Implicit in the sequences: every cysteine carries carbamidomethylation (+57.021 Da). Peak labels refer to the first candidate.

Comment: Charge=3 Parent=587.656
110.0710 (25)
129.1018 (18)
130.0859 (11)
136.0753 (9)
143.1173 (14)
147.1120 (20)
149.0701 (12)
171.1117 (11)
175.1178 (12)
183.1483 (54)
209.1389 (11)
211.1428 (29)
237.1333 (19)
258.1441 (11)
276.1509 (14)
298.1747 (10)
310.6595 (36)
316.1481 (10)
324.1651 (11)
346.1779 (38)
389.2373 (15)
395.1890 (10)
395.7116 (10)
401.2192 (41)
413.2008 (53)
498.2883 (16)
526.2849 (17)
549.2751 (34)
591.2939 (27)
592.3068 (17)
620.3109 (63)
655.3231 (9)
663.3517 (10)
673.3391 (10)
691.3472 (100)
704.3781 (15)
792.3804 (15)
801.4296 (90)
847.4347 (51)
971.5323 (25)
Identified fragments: 147.1120: y1 +K; 276.1509: y2 +E; 389.2373: y3 +I; 591.2939: y5 +SD; 704.3781: y6 +L; 801.4296: y7 +P; 401.2192: y7++; 971.5323: y9 +GL; 237.1333: b2 +HV; 324.1651: b3 +S; 549.2751: b6 +PAG; 620.3109: b7 +A; 310.6595: b7++; 691.3472: b8 +A; 346.1779: b8++; 395.7116: b9++ +V; 847.4347: b10 +G; 129.1018: y1-H2O; 130.0859: y1-NH3; 258.1441: y2-H2O; 673.3391: b8-H2O; 209.1389: a2; 663.3517: a8; 143.1173: internal AV-CO; 171.1117: internal AV; 183.1483: internal LP-CO; 211.1428: internal LP; 298.1747: internal PLS; 316.1481: internal LSD; 413.2008: internal PLSD; 526.2849: internal PLSDI; 655.3231: internal PLSDIE; 110.0710: imm H
Potential peptides:
1. HVSPAGAAVGLPLSDIEK, 0.99
Modifications: none
Formula: C78H129N21O25
Matched intensity: 91%
Observed mass: 1759.946 Da
Order not fixed by the main ion series: H1-V2, P4-G6, S14-D15

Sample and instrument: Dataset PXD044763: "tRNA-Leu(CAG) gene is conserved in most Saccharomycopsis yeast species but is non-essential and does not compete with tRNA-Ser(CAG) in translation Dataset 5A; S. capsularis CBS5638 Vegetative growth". The sample under study is from Saccharomycopsis capsularis. Sample details: strain: CBS5638; material: cells; time: 3 days (vegetative growth); medium: YPD agar. Cleavage enzyme: trypsin. Instrument: Q Exactive (fragmentation by HCD).